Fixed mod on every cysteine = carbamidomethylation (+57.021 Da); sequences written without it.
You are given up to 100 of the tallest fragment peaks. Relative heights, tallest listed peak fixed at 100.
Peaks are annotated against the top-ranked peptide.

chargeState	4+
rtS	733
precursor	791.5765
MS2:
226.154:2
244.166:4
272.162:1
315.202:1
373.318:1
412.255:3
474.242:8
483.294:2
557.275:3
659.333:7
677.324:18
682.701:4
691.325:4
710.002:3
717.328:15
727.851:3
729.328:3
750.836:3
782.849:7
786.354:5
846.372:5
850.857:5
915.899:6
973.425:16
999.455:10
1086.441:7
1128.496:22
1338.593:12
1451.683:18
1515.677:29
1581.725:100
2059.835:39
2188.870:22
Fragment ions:
y5: 474.242
y8: 717.328
b14++: 786.354
y9: 846.372
y11-H2O: 1086.441
b18: 2059.835
b19: 2188.870
Potential peptides:
1) RLEAGEVEEGDRDDEEDDEEEGGEGGQGR - very likely
Modifications: none; Monoisotopic mass: 3162.2730 Da; Mass error: +1.2 ppm; Backbone bonds with an ion: 6 of 28; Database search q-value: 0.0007; Source protein: Pseudouridine synthase I TruA alpha/beta domain-containing protein (CHLRE_03g152950v5, A0A2K3DVV0); Protein positions: 647-675; Organism: Chlamydomonas reinhardtii; Neutral mass: 3162.277 Da; Stretches of unproven order: R1-D14, E15-D18, G22-E24, G25-R29

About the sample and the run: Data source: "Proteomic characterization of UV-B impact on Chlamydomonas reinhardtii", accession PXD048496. The material is from Chlamydomonas reinhardtii. Sample details: material: cells, membrane-enriched pellet; treatment: UV-B; time: 16 h; medium: High Salt Medium. Proteolysis was carried out with trypsin. Tandem mass spectra were obtained on Q Exactive HF.